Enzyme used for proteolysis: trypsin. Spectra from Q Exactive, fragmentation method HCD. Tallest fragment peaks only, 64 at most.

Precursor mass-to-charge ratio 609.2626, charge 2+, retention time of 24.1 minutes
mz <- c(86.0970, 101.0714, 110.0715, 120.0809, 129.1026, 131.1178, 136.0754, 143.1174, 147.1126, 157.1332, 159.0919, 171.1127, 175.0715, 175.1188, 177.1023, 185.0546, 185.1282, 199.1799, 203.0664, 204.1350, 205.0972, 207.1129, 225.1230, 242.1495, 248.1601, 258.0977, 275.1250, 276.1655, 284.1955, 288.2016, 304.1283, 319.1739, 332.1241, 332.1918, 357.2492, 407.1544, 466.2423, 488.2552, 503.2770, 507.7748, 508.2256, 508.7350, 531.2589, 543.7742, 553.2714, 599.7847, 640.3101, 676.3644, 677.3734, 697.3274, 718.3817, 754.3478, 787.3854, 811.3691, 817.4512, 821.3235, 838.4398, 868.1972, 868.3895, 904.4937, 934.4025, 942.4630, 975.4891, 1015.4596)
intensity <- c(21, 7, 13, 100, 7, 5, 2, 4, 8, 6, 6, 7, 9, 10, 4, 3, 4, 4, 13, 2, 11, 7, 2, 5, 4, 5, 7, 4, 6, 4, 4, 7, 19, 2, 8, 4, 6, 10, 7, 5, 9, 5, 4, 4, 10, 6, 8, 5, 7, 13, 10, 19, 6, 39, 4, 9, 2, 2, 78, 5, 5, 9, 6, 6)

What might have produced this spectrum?
DSFGGGGSSFGSR (almost certain)

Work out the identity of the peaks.
120.0809,imm(F)
175.0715,a2
175.1188,y1
177.1023,int FG-CO
185.0546,b2-H2O
203.0664,b2
205.0972,int FG
319.1739,y3
332.1241,b3-H2O
407.1544,b4
466.2423,y4
553.2714,y5
640.3101,y6
697.3274,y7
754.3478,y8
811.3691,y9
868.3895,y10
1015.4596,y11

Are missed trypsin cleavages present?
Count: 0.

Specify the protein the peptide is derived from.
K Homology domain-containing protein (PSYICH_LOCUS11688, A0A9P0GCQ7), residues 323 to 335.